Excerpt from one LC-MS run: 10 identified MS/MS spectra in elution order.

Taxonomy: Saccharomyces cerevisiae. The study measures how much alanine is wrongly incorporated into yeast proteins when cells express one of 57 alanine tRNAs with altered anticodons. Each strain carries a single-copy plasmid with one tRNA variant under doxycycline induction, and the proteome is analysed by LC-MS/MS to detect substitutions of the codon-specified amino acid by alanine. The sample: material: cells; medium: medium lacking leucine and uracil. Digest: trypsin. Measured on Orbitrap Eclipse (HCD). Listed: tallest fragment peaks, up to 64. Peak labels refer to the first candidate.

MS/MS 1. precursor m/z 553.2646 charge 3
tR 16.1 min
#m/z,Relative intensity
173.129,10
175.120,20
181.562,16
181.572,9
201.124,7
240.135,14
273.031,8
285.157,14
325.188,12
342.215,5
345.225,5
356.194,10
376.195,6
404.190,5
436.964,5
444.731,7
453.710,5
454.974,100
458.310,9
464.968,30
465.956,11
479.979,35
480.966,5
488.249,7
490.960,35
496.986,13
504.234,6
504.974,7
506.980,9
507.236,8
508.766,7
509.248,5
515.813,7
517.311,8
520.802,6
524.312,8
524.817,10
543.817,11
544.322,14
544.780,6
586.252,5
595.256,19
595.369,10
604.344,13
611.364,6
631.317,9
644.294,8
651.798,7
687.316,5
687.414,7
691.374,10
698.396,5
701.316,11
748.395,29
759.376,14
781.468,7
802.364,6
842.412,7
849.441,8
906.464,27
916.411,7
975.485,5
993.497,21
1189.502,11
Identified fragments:
- y1, 175.120
- y11++, 595.256
- b2, 285.157
- y11, 1189.502
- y6, 701.316
- b3, 356.194
- y4, 507.236
- y5, 644.294
- y8, 916.411
- y12++, 651.798
- y7, 802.364
- y3, 376.195
- y13++, 687.316
- y11-H2O++, 586.252
Candidates, best first:
#1 K[Acetyl]NALSGENTGHMSNR	99%

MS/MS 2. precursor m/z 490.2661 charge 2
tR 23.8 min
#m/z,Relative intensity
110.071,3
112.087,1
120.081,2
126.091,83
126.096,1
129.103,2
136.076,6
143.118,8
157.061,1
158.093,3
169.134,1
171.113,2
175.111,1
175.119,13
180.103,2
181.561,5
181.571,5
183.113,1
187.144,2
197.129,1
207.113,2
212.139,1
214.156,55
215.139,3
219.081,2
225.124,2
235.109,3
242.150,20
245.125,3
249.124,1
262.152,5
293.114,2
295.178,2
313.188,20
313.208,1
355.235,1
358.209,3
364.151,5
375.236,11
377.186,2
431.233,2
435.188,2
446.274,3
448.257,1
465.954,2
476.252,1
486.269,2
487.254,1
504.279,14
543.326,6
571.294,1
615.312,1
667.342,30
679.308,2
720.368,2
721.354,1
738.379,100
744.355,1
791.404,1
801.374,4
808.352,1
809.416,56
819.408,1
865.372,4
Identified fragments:
- y6, 738.379
- K(ac)-NH3 immonium, 126.091
- y7, 809.416
- a2, 214.156
- y5, 667.342
- b3, 313.188
- b2, 242.150
- y4, 504.279
- y1, 175.119
- y3, 375.236
- a1, 143.118
- Y immonium, 136.076
- int(AYE), 364.151
- y2, 262.152
- y2-NH3, 245.125
- y1-NH3, 158.093
- int(AY), 235.109
- y3-NH3, 358.209
- b2-NH3, 225.124
- int(AAYE), 435.188
- int(YE), 293.114
- int(AY-CO), 207.113
- y4-H2O, 486.269
- y6-H2O, 720.368
- b3-H2O, 295.178
- y7-H2O, 791.404
- y6-NH3, 721.354
- b4, 476.252
- R-NH3 immonium, 112.087
- a4, 448.257
- y4-NH3, 487.254
Candidates, best first:
#1 K[Acetyl]AAYEISR	98%

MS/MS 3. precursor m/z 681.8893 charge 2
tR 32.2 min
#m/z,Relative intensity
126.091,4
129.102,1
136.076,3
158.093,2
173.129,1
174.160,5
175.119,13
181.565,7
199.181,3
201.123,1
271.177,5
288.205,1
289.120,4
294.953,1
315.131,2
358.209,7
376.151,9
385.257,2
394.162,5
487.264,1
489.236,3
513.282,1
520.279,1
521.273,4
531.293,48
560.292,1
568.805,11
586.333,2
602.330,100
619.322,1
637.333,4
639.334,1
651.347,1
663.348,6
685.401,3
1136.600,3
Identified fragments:
- y1, 175.119
- y9++, 568.805
- K(ac)-NH3 immonium, 126.091
- y9, 1136.600
- a2, 199.181
- y1-NH3, 158.093
- y8++, 520.279
- y9-NH3++, 560.292
Candidates, best first:
#1 ILPGQC[Carbamidomethyl]HIK[Acetyl]VR	90%

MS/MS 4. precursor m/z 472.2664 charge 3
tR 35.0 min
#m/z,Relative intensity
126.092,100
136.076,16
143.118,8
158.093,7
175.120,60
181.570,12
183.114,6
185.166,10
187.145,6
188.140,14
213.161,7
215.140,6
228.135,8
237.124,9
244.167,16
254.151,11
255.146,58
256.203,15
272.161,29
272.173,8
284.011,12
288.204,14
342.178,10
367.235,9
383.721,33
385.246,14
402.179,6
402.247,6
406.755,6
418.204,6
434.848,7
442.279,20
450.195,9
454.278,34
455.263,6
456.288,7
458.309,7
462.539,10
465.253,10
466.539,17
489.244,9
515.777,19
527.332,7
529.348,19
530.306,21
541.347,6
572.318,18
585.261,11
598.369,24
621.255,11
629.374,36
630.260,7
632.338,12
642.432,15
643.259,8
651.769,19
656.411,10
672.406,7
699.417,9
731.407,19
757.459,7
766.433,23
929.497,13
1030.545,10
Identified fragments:
- K(ac)-NH3 immonium, 126.092
- y1, 175.120
- y5, 629.374
- y6++, 383.721
- b2, 272.161
- y6, 766.433
- y4, 530.306
- y8++, 515.777
- y9++, 572.318
- a2, 244.167
- Y immonium, 136.076
- b3, 385.246
- y2, 288.204
- y7, 929.497
- b2-H2O, 254.151
- y8, 1030.545
- int(VQN), 342.178
- y7++, 465.253
- b3-H2O, 367.235
- K(ac) immonium, 143.118
- y1-NH3, 158.093
- int(VQNL), 455.263
- y3, 402.247
- int(TYH), 402.179
Candidates, best first:
#1 TK[Acetyl]ITYHVQNLR	95%

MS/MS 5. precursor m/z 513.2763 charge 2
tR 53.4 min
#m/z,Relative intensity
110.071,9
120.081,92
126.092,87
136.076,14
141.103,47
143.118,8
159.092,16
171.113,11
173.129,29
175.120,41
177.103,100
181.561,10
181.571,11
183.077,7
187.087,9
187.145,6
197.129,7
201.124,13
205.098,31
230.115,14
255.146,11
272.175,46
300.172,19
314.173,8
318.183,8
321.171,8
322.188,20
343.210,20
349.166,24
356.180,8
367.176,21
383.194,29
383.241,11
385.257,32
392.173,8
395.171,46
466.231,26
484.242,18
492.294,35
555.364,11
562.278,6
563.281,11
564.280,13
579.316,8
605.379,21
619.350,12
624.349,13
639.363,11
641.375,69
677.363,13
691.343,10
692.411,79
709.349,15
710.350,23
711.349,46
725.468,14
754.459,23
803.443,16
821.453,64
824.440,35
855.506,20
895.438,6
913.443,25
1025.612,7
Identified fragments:
- a2, 177.103
- F immonium, 120.081
- K(ac)-NH3 immonium, 126.092
- y5, 692.411
- y6, 821.453
- y1, 175.120
- y3, 492.294
- b2, 205.098
- y4, 605.379
- y2, 322.188
- y6-H2O, 803.443
- b2-H2O, 187.087
- K(ac) immonium, 143.118
Candidates, best first:
#1 GFESLK[Acetyl]FR	99%

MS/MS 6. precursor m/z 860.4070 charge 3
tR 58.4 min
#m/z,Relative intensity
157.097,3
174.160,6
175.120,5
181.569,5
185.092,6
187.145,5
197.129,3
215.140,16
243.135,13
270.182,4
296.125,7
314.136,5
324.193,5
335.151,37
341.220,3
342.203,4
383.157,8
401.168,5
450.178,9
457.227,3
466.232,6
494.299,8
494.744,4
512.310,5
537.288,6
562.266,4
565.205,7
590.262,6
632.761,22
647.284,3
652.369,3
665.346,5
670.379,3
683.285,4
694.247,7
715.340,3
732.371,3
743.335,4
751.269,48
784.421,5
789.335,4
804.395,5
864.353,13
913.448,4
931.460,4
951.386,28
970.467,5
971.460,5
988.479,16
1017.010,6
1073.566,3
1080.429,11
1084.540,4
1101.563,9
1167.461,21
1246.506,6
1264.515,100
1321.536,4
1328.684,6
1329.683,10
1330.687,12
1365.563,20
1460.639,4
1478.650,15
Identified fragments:
- y11, 1264.515
- y6, 751.269
- y2, 335.151
- y8, 951.386
- y11++, 632.761
- y10, 1167.461
- y12, 1365.563
- b9, 988.479
- a2, 215.140
- y13, 1478.650
- y7, 864.353
- b2, 243.135
- y9, 1080.429
- b10, 1101.563
- y3, 450.178
- b4-H2O, 494.299
- y4, 565.205
- int(PSE-H2O), 296.125
- y5, 694.247
- b8++, 466.232
- int(PS), 185.092
- y11-H2O, 1246.506
- int(PSES), 401.168
- int(PSE), 314.136
- b9-NH3, 971.460
- b3-H2O, 324.193
- y1, 175.120
- b7, 784.421
- b9-H2O, 970.467
- b4, 512.310
- b9++, 494.744
- b8, 931.460
- y12++, 683.285
- y13-H2O, 1460.639
- b8-H2O, 913.448
- int(VK[Acetyl]), 270.182
- b3, 342.203
- b10-NH3, 1084.540
- b8-H2O++, 457.227
- int(PS-CO), 157.097
- b6, 670.379
- a10, 1073.566
- b6-H2O, 652.369
Candidates, best first:
#1 ELVK[Acetyl]GTNM[Oxidation]GILTPSESLGEDDC[Carbamidomethyl]R	99%

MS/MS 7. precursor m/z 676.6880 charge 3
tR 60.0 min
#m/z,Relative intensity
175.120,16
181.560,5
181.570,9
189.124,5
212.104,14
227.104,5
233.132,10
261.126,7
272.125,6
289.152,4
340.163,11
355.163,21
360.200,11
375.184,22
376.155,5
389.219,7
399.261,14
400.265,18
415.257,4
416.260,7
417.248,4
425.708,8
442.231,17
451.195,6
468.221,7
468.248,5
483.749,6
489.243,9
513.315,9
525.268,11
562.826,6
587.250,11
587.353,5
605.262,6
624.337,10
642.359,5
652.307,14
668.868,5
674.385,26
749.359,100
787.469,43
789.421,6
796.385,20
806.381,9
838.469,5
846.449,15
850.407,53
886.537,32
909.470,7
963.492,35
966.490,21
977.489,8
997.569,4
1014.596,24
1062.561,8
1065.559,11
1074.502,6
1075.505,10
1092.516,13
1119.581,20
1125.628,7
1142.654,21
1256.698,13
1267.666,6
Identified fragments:
- y6, 749.359
- y7, 850.407
- y8, 963.492
- y6++, 375.184
- int(PEQ), 355.163
- b9, 966.490
- y10, 1119.581
- b7, 796.385
- b4, 442.231
- y1, 175.120
- y5, 652.307
- b10, 1065.559
- y3, 360.200
- int(K[Acetyl]PEQ), 525.268
- int(PEQIGV), 624.337
- y4, 489.243
- y9, 1062.561
- y7++, 425.708
- b8, 909.470
- int(PY), 261.126
- b9++, 483.749
- b3, 272.125
- int(PEQI), 468.248
- int(PE), 227.104
Candidates, best first:
#1 DGVK[Acetyl]PEQIGVITPYEGQR	99%

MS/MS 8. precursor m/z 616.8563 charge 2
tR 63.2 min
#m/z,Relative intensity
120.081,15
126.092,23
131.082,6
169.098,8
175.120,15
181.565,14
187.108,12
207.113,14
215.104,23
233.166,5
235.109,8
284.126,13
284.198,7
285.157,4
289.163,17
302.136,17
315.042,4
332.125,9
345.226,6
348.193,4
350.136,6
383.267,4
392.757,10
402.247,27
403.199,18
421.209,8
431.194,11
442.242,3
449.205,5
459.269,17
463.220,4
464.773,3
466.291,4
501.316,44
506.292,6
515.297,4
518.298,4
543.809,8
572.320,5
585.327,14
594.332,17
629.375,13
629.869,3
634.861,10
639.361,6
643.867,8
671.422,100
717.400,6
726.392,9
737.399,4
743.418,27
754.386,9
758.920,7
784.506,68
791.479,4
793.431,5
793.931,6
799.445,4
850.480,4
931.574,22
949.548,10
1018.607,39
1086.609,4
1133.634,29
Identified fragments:
- y5, 671.422
- y6, 784.506
- y4, 501.316
- y8, 1018.607
- y9, 1133.634
- y3, 402.247
- K(ac)-NH3 immonium, 126.092
- b2, 215.104
- y7, 931.574
- b3, 302.136
- y2, 289.163
- F immonium, 120.081
- y1, 175.120
- int(SF-CO), 207.113
- b3-H2O, 284.126
- a2, 187.108
- b4-H2O, 431.194
- y6++, 392.757
- int(DSF-H2O), 332.125
- a4, 421.209
- int(SF), 235.109
- int(IK[Acetyl]), 284.198
- int(DSF), 350.136
- b4, 449.205
- y7++, 466.291
- int(IK[Acetyl]V), 383.267
- int(SFIK[Acetyl]), 518.298
- int(DSFI), 463.220
- int(SFI), 348.193
Candidates, best first:
#1 VDSFIK[Acetyl]VLNR	99%

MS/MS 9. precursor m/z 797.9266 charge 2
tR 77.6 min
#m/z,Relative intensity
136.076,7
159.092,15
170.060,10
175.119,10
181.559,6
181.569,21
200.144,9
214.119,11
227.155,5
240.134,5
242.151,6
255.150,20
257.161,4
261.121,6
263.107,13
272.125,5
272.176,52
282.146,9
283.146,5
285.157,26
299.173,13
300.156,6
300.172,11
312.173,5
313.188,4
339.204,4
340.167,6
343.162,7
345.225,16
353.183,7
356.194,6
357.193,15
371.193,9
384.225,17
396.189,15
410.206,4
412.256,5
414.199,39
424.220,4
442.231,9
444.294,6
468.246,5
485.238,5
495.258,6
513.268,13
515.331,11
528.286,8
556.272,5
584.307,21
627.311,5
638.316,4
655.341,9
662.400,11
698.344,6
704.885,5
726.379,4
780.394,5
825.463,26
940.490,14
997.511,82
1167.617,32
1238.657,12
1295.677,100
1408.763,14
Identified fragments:
- y12, 1295.677
- y9, 997.511
- a2, 272.176
- int(AK[Acetyl]GD), 414.199
- y10, 1167.617
- y7, 825.463
- y10++, 584.307
- y3, 345.225
- W immonium, 159.092
- b3, 357.193
- y8, 940.490
- y13, 1408.763
- int(GAK[Acetyl]), 299.173
- y11, 1238.657
- y6, 662.400
- b2, 300.172
- y5, 515.331
- y1, 175.119
- Y immonium, 136.076
- int(K[Acetyl]GD), 343.162
- y4, 444.294
- int(GAK[Acetyl]G), 356.194
- int(AK[Acetyl]), 242.151
- int(LGAK[Acetyl]), 412.256
- y13++, 704.885
Candidates, best first:
#1 WLGAK[Acetyl]GDYFAVGLR	99%

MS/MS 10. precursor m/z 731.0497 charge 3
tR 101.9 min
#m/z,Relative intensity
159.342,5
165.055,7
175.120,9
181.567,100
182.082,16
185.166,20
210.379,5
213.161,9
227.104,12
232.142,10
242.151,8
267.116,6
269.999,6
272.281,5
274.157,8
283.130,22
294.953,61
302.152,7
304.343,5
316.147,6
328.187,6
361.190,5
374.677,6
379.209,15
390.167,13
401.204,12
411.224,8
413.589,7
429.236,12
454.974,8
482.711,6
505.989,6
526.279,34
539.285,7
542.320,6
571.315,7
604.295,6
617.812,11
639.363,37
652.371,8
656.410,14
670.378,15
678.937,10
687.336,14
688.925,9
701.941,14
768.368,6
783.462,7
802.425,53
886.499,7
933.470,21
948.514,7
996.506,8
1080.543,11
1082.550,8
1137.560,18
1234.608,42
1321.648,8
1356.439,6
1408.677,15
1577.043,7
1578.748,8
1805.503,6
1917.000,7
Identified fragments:
- y6, 802.425
- y10, 1234.608
- y5, 639.363
- y4, 526.279
- y7, 933.470
- a2, 185.166
- y9, 1137.560
- y3, 379.209
- y12, 1408.677
- int(DTLA), 401.204
- b4, 429.236
- y8, 1080.543
- y10++, 617.812
- y2, 232.142
- b2, 213.161
- y1, 175.120
- int(AK[Acetyl]), 242.151
- b4-H2O, 411.224
- y11, 1321.648
- b7, 783.462
- int(PGF), 302.152
- b14-NH3++, 768.368
- b3, 328.187
- b5, 542.320
Candidates, best first:
#1 IVDTLAK[Acetyl]SSPGFMYLFFGR	99%